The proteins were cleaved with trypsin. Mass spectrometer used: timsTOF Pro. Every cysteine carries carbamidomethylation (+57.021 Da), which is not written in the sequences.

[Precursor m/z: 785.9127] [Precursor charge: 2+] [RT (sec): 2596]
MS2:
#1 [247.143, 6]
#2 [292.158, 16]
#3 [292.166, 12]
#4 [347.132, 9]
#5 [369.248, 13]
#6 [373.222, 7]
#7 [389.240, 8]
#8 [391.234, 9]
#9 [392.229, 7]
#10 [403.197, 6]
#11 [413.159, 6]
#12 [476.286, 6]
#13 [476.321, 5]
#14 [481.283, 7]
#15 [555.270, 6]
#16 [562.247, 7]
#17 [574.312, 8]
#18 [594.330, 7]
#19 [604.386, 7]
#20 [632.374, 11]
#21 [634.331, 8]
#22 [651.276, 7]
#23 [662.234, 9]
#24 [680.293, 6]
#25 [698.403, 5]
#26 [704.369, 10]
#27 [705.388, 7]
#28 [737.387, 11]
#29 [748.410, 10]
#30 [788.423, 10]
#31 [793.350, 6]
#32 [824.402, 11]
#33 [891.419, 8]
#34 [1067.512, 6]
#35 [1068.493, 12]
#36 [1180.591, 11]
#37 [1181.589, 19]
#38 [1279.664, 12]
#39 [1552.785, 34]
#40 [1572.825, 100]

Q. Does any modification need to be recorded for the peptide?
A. Nope.

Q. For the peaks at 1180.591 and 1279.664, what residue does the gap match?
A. Gap 99.073: valine (V), residue mass 99.068.

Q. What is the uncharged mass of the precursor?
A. Take the m/z, subtract 1.00728, multiply what remains by 2, and you get 1569.811 Da.

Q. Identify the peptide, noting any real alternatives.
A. YKVLQDSYNALEK [0.99]

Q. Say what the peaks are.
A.
b(2)	292.17
b(3)-H2O	373.22
y(3)	389.24
b(3)	391.23
y(5)	574.31
a(5)	604.39
b(5)	632.37
y(12)++	704.37
y(6)	737.39
y(7)	824.40
y(9)	1067.51
y(10)	1180.59
y(11)	1279.66